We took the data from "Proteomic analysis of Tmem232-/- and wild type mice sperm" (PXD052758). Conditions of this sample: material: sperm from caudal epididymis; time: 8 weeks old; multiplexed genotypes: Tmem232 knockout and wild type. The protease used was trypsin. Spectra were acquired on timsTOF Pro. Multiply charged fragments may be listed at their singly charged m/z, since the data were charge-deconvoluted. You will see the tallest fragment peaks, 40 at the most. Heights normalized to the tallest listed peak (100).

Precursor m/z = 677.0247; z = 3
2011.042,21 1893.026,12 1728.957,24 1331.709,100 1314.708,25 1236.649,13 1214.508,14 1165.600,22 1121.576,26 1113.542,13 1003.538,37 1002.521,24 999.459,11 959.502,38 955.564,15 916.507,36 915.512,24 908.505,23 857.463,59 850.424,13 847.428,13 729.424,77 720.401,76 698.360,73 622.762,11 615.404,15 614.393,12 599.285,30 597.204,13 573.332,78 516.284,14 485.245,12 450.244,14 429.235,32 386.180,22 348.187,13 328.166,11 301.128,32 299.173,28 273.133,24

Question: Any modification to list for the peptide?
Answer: No modifications to list.

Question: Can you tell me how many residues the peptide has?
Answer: The peptide is 17 residues long.

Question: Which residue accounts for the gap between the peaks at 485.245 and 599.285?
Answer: The difference is 114.040, which corresponds to asparagine (N), residue mass 114.043.

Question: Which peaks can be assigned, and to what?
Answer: y(5) = 573.332 | y(6) +F = 720.401 | y(7) +H = 857.463 | y(7)^2+ = 429.235 | y(9) +YT = 1121.576 | y(11) +PL = 1331.709 | y(15) = 1728.957 | b(2) +HY = 301.128 | b(4) +AL = 485.245 | b(5) +N = 599.285 | b(6) +V = 698.360 | b(8) +PL = 908.505 | y(11)-NH3 = 1314.708 | a(2) = 273.133 | ALN internal = 299.173 | THF internal = 386.180

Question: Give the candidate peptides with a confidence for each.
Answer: HYALNVPLYTHFTSPIR - firm

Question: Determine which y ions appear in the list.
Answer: y5, y6, y7, y9, y11 and y15.